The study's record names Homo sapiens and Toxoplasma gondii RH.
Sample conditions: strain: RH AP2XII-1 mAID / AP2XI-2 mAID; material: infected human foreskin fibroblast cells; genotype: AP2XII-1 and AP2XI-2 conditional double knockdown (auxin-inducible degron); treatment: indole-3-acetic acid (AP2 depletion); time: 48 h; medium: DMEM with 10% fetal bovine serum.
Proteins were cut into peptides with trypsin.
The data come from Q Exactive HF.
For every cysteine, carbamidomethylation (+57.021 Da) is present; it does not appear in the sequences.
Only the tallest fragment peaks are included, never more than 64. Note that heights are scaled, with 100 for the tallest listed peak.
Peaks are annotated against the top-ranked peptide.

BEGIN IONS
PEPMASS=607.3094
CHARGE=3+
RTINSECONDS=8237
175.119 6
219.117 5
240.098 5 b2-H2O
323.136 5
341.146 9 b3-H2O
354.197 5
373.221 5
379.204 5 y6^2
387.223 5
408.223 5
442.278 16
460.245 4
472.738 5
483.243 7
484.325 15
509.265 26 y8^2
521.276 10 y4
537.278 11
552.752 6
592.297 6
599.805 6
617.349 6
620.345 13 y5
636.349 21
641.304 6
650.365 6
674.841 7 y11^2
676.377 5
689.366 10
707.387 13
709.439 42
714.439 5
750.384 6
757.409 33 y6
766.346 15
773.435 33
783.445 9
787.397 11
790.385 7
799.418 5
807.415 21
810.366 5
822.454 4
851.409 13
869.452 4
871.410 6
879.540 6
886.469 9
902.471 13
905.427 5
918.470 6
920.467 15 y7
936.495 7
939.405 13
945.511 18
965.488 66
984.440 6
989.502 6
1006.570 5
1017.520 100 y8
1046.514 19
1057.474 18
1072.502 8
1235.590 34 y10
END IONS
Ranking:
#1 EQTLISMPYHVCTLK, probability 99%
Chemical formula: C80H130N20O24S2
Theoretical neutral mass: 1818.9008 Da
Mass error: +3.0 ppm
Bonds covered: 7 of 14
Source protein: Translocation protein SEC63 homolog (SEC63, Q9UGP8)
Location: 660-674
Protein's organism: Homo sapiens
Measured neutral mass: 1818.906 Da
Further peaks fit a co-eluting peptide: HAVASAVAATGLPALVM[+15.9949]AR, 3+, precursor 608.01. Ions: y1 175.119, b6 537.278, b7 636.349, b8 707.387, y7 773.435, b11 936.495